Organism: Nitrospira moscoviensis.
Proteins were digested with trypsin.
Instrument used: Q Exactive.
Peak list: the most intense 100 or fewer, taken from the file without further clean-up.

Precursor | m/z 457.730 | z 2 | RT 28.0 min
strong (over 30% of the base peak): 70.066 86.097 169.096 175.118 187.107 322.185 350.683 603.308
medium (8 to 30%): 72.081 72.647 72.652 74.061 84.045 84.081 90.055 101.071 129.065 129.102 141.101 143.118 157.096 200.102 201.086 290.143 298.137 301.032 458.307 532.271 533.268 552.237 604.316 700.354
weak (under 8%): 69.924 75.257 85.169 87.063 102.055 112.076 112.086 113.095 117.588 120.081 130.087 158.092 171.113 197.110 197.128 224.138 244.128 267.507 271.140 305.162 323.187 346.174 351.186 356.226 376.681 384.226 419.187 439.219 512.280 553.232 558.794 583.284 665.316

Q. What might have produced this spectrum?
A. DVPAIEDR, 99%

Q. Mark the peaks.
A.
ion	m/z
immonium P	70.07
immonium V	72.08
immonium E-H2O	84.05
immonium L/I	86.10
immonium E	102.06
immonium R-NH3	112.09
int. PA-CO	141.10
y1-NH3	158.09
int. PA	169.10
y1	175.12
a2	187.11
int. VP	197.13
y2	290.14
y6 2+	350.68
y6 2+ iso1	351.19
y3	419.19
y4	532.27
y5	603.31
y5 iso1	604.32
y6	700.35

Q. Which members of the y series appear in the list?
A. y1, y2, y3, y4, y5 and y6.

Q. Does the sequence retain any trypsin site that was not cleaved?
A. Count: 0.

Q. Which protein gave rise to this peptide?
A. Lipoprotein (NITMOv2_1949, A0A0K2GBM4), residues 75 to 82.